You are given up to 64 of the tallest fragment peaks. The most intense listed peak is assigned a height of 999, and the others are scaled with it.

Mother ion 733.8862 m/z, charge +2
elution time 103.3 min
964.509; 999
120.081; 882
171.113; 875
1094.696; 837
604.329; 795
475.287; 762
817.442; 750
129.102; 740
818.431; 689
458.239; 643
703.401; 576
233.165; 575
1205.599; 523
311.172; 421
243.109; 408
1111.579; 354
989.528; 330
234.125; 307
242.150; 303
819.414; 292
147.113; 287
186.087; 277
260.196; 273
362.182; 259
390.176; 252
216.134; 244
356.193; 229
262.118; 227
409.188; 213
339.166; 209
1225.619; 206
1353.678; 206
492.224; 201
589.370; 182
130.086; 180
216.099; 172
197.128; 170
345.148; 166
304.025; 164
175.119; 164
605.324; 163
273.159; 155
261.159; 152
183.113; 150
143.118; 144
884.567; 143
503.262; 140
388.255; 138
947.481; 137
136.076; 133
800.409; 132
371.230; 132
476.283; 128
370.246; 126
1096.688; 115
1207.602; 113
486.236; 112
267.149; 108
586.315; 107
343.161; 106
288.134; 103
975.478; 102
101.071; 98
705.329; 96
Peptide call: IGANFFNVESQIK
Confidence: near certain, 99%
PTMs: none; Chemical formula: C67H103N17O20; Intensity explained: 62%; Bonds covered: 12 of 12; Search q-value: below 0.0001; From protein: Elongation factor G (fusA, A0AAI8MNR2); Organism: Helicobacter cinaedi; Observed mass: 1465.758 Da
Fragment matches:
964.509; 999 (y8)
120.081; 882 (imm F)
171.113; 875 (b2)
1094.696; 837 (none)
604.329; 795 (y5)
475.287; 762 (y4)
817.442; 750 (y7)
129.102; 740 (y1-H2O)
818.431; 689 (none)
458.239; 643 (none)
703.401; 576 (y6)
233.165; 575 (none)
1205.599; 523 (none)
311.172; 421 (none)
243.109; 408 (int GAN)
1111.579; 354 (y9)
989.528; 330 (none)
234.125; 307 (int NF-CO)
242.150; 303 (b3)
819.414; 292 (none)
147.113; 287 (y1)
186.087; 277 (int AN)
260.196; 273 (y2)
362.182; 259 (none)
390.176; 252 (int GANF)
216.134; 244 (none)
356.193; 229 (b4)
262.118; 227 (int NF)
409.188; 213 (int NFF)
339.166; 209 (b4-NH3)
1225.619; 206 (y10)
1353.678; 206 (y12)
492.224; 201 (none)
589.370; 182 (none)
130.086; 180 (y1-NH3)
216.099; 172 (int SQ)
197.128; 170 (none)
345.148; 166 (none)
304.025; 164 (none)
175.119; 164 (none)
605.324; 163 (none)
273.159; 155 (none)
261.159; 152 (none)
183.113; 150 (none)
143.118; 144 (a2)
884.567; 143 (none)
503.262; 140 (b5)
388.255; 138 (y3)
947.481; 137 (y8-NH3)
136.076; 133 (none)
800.409; 132 (y7-NH3)
371.230; 132 (y3-NH3)
476.283; 128 (none)
370.246; 126 (y3-H2O)
1096.688; 115 (none)
1207.602; 113 (y10-H2O)
486.236; 112 (b5-NH3)
267.149; 108 (none)
586.315; 107 (y5-H2O)
343.161; 106 (int NVE)
288.134; 103 (none)
975.478; 102 (none)
101.071; 98 (imm Q)
705.329; 96 (none)

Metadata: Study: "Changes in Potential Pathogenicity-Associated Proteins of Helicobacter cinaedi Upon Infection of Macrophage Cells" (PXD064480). This sample is of Helicobacter cinaedi CCUG 18818 = ATCC BAA-847 origin. Experimental condition: strain: ATCC BAA-847. Protease: trypsin. The spectra were recorded on Q Exactive HF.